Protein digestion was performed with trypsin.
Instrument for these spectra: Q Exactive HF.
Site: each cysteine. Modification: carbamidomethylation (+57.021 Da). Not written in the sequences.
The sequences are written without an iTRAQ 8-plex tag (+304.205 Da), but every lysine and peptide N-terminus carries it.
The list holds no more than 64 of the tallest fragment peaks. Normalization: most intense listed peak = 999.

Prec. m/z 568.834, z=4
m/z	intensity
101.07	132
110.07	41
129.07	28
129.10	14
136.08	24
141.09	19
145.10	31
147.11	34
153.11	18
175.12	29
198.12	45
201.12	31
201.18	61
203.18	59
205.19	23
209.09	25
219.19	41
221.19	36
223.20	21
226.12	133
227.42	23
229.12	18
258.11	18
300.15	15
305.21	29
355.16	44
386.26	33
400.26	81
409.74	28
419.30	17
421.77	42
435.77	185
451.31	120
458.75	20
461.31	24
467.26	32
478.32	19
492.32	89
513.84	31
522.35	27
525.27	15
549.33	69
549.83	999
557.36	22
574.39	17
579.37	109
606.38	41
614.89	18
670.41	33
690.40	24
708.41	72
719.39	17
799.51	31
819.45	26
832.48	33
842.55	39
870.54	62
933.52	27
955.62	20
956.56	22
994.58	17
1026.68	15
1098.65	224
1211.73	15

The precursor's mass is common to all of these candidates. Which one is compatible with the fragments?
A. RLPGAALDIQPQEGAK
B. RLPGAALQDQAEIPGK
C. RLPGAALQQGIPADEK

A fits best. Matched b and y ion counts: 18 for A, 8 for B and 8 for C.

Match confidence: 99%
Fragment ions:
ion	m/z
Imm-Q	101.07
int(GA)	129.07
int(QP-CO)	198.12
int(QP)	226.12
int(LD)	229.12
int(QE)	258.11
int(ALD)	300.15
intact tag	305.21
int(PQE)	355.16
b5++	400.26
y5-H2O++	409.74
b6++	435.77
y1	451.31
y6-NH3++	458.75
b1	461.31
y6++	467.26
b7++	492.32
y2	522.35
int(PGAALD)	525.27
b8++	549.83
b2-NH3	557.36
b2	574.39
y3	579.37
b9++	606.38
b10++	670.41
y4-H2O	690.40
y4	708.41
b5	799.51
y5-NH3	819.45
a6	842.55
b6	870.54
y6	933.52
b8	1098.65
b9	1211.73